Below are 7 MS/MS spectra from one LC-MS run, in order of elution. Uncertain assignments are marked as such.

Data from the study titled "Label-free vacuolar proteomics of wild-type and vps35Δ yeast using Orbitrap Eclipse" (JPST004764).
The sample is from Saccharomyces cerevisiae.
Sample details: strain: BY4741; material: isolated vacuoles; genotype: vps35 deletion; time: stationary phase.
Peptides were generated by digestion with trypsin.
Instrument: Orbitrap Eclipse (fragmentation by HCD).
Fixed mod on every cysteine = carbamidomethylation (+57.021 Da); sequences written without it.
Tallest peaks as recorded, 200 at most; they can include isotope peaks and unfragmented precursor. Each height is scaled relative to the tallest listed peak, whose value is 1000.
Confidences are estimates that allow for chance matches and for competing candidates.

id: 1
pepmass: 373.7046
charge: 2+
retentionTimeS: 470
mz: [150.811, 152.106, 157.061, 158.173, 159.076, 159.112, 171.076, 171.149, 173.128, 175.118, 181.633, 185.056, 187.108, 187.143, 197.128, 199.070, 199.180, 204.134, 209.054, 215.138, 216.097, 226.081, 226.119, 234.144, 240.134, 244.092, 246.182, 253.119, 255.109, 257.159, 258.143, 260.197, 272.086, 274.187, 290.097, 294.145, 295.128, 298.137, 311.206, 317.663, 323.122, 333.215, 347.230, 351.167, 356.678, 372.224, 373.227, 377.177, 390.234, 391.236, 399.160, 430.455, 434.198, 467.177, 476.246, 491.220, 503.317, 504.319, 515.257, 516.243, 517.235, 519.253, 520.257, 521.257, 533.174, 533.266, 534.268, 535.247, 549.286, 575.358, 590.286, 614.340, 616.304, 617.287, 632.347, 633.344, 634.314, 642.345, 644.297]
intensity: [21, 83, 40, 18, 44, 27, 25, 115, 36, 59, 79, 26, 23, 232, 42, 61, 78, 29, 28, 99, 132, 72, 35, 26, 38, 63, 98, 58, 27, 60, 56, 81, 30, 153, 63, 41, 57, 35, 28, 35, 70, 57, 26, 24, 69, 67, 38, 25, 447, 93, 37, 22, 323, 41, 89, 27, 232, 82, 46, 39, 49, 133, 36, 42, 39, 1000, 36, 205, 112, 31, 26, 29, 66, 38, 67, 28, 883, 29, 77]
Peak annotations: y2 (246.182), y3 (333.215), y4 (390.234), y5 (503.317), b2 (244.092), y4-H2O (372.224), y4-NH3(2+) (187.108), b2-H2O (226.081), a2 (216.097), y4+i (391.236), y5+i (504.319)
Peptide: NELGSVK
How sure: 0.90
Monoisotopic mass: 745.3970 Da | Precursor error: -3.2 ppm | Bond coverage: 4 of 6 | From protein: DNA primase small subunit (PRI1, P10363) | Measured neutral mass: 745.395 Da

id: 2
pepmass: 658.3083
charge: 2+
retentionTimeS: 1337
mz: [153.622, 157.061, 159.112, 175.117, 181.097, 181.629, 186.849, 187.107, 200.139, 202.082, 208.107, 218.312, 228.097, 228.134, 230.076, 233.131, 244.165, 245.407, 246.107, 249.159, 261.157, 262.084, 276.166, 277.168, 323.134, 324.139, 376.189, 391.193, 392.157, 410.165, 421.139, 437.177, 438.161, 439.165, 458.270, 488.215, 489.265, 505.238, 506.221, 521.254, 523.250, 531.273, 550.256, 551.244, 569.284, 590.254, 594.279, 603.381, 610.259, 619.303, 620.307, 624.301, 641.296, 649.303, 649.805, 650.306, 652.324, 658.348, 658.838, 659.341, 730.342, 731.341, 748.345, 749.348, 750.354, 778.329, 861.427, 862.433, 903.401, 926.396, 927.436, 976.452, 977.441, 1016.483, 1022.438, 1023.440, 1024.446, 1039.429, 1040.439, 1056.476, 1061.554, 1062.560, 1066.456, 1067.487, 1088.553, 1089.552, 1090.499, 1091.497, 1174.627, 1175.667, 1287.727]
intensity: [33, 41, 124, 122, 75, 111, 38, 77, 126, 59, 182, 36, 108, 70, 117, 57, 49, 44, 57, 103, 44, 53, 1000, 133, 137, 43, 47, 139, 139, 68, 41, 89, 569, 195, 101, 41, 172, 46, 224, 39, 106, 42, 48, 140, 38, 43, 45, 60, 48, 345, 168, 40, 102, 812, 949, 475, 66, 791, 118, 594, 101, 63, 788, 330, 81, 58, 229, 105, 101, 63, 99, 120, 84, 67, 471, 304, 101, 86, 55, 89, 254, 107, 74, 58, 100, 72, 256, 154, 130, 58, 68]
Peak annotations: y1 (175.117), y2 (276.166), y3 (391.193), y4 (506.221), y5 (619.303), y6 (748.345), y7 (861.427), y8 (976.452), y9 (1090.499), y10(2+) (594.279), b2-H2O (208.107), b3-NH3 (323.134), b4-H2O (437.177), b4-NH3 (438.161), b5-H2O (550.256), b5-NH3 (551.244), b9-H2O (1022.438), precursor-H2O(2+) (649.303), internal ND-CO (202.082), internal ND (230.076), y2+i (277.168), b3-NH3+i (324.139), b4-NH3+i (439.165), y5+i (620.307), precursor-H2O(2+)+i (649.805), precursor-H2O(2+)+2i (650.306), y6+i (749.348), y6+2i (750.354), y7+i (862.433), b9-H2O+i (1023.440), b9-H2O+2i (1024.446), y9+i (1091.497)
Peptide: QPNDIELDDTR
How sure: 0.99
Monoisotopic mass: 1314.6052 Da | Precursor error: -2.4 ppm | Bond coverage: 10 of 10 | From protein: SAGA complex subunit SPT7 (SPT7, P35177) | Measured neutral mass: 1314.602 Da

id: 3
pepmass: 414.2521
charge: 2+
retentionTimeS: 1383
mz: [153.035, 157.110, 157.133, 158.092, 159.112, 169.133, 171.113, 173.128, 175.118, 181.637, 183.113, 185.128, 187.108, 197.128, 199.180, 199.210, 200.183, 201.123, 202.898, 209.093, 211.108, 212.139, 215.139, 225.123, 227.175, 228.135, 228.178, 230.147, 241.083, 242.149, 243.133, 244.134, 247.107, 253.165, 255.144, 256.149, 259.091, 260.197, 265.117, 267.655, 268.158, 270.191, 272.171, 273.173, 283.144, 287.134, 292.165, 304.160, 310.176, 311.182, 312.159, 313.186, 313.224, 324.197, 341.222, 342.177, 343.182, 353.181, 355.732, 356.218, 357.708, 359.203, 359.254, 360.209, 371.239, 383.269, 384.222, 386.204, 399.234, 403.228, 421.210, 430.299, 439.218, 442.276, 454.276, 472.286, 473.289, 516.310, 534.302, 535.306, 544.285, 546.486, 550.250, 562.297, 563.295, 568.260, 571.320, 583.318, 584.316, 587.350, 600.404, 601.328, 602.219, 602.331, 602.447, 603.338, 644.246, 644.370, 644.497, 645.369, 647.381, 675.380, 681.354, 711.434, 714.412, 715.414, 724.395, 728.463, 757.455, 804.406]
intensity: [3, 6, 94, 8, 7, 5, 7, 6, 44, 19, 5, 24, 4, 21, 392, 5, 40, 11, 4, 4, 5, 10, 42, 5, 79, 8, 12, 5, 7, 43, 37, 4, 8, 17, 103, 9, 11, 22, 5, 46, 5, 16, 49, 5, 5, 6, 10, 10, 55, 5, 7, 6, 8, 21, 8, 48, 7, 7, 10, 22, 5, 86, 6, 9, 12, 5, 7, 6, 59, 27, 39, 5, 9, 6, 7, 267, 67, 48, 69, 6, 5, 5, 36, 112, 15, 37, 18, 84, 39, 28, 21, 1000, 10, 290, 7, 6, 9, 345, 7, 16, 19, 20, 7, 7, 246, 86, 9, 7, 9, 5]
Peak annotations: y1 (175.118), y2 (272.171), y3 (359.203), y4 (472.286), y5 (601.328), y6 (714.412), y6(2+) (357.708), b2 (227.175), b3 (356.218), y1-NH3 (158.092), y2-NH3 (255.144), y3-NH3 (342.177), y4-H2O (454.276), y4-NH3(2+) (228.135), y5-H2O (583.318), y5-H2O(2+) (292.165), a2 (199.180), internal IS-CO (173.128), internal IS-H2O (183.113), internal IS (201.123), internal IE-CO (215.139), internal IE-H2O (225.123), internal IE (243.133), a2+i (200.183), b2+i (228.178), internal IE+i (244.134), y2-NH3+i (256.149), y2+i (273.173), y3-NH3+i (343.182), y3+i (360.209), y4+i (473.289), y5-H2O+i (584.316), y5+i (602.331), y5+2i (603.338), y6+i (715.414)
Peptide: IIEISPR
How sure: 0.99
Monoisotopic mass: 826.4913 Da | Precursor error: -1.9 ppm | Bond coverage: 6 of 6 | From protein: Restriction of telomere capping protein 5 (RTC5, Q12108) | Measured neutral mass: 826.490 Da
Another precursor seems to contribute: ALGALVER, 2+, precursor 414.75. Ions: b2 (185.128), b3 (242.149), y2 (304.160), b4 (313.186), y3 (403.228), y4 (516.310), y5 (587.350), y6 (644.370), y7 (757.455)

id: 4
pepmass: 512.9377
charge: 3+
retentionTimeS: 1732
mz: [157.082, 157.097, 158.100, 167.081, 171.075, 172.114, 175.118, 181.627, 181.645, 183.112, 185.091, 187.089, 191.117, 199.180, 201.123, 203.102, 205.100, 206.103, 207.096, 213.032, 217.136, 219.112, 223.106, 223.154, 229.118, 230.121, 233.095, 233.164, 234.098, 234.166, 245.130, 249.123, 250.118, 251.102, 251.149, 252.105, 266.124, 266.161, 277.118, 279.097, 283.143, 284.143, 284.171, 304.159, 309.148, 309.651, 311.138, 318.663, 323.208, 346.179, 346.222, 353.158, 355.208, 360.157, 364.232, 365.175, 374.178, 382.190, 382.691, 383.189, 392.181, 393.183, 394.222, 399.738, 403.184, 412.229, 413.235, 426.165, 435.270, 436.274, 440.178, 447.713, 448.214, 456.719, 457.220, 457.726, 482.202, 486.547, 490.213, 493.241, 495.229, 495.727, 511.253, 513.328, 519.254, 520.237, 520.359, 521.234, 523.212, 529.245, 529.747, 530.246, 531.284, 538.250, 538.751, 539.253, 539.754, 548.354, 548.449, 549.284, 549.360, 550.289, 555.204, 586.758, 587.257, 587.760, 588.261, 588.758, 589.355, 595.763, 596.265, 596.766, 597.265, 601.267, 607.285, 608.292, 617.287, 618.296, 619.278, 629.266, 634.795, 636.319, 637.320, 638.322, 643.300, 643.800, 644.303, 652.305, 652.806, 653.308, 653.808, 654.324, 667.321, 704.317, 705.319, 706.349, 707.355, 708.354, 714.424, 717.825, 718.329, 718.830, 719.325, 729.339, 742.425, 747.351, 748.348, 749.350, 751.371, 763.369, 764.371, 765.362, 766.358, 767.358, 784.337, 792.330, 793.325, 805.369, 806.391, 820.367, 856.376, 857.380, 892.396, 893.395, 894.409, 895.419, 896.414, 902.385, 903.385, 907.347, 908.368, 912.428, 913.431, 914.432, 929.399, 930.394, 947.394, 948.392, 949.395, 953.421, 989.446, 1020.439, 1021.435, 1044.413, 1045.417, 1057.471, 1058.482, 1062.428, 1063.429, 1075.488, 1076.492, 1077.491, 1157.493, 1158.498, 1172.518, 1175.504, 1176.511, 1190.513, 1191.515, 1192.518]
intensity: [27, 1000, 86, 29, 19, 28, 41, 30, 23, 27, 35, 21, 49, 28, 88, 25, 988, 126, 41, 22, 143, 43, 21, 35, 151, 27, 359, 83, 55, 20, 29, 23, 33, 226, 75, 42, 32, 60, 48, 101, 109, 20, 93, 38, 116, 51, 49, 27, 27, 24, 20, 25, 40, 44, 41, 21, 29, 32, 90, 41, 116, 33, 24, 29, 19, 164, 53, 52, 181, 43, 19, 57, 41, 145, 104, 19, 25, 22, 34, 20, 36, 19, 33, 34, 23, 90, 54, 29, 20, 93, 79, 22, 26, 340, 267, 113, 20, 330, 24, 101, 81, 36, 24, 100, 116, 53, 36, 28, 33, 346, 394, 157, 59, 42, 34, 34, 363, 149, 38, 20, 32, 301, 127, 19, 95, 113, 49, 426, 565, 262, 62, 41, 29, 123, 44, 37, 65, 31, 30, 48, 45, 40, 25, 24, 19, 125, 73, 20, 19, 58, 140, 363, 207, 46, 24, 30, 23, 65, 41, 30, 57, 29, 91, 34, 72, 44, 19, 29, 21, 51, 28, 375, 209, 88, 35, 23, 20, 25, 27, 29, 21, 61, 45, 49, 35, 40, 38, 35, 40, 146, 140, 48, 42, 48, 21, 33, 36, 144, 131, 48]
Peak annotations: y1 (175.118), y2 (304.159), y4 (520.237), y5 (617.287), y5(2+) (309.148), y6 (704.317), y7 (805.369), y7(2+) (403.184), y8 (892.396), y9 (989.446), y9(2+) (495.229), b2 (251.149), b3 (364.232), b4 (435.270), b5 (548.354), b6(2+) (323.208), b3-H2O (346.222), b7-H2O (714.424), a2 (223.154), a5 (520.359), y5(2+)+i (309.651), b4+i (436.274), y9(2+)+i (495.727), b5+i (549.360), y5+i (618.296), y6+i (705.319), y8+i (893.395)
Peptide: HLIALPSTSPSEER
How sure: 0.90
Monoisotopic mass: 1535.7944 Da | Precursor error: -2.0 ppm | Bond coverage: 11 of 13 | From protein: Sorting nexin MVP1 (MVP1, P40959) | Measured neutral mass: 1535.791 Da

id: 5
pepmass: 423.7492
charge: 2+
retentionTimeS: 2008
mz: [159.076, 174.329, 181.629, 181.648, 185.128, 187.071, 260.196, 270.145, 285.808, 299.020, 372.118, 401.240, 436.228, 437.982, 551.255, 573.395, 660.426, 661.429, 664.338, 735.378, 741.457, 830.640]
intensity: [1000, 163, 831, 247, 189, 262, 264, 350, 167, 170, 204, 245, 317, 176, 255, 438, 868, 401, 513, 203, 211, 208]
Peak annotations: y2 (260.196), y5 (573.395), y6 (660.426), b2 (187.071), a2 (159.076), internal SSLL (401.240), y6+i (661.429)
Peptide: DASSLLLK
How sure: 0.90
Monoisotopic mass: 845.4858 Da | Precursor error: -2.3 ppm | Bond coverage: 3 of 7 | From protein: GPI ethanolamine phosphate transferase 3 (GPI13, Q07830) | Measured neutral mass: 845.484 Da

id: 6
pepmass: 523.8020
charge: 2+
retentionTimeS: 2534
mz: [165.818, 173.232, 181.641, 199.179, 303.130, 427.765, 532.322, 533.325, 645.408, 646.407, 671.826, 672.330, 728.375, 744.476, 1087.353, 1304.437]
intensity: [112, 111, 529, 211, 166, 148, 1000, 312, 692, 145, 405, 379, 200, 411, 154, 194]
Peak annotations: y4 (532.322), y5 (645.408), y6 (744.476), b3 (303.130), y4+i (533.325), y5+i (646.407)
Peptide: SSQVIPLFR
How sure: 0.90
Monoisotopic mass: 1045.5920 Da | Precursor error: -2.5 ppm | Bond coverage: 3 of 8 | From protein: Vacuolar protein sorting-associated protein 3 (VPS3, P23643) | Measured neutral mass: 1045.589 Da

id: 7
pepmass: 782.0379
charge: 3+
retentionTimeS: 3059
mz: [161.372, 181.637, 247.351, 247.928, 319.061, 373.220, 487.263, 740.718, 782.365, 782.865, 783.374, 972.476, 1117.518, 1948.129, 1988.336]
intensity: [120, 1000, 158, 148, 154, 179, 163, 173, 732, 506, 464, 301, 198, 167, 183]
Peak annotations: y3 (373.220), y4 (487.263), y8 (972.476)
Peptide: ICNHPFVFEEVEDQINPTR
How sure: 0.60
Measured neutral mass: 2343.092 Da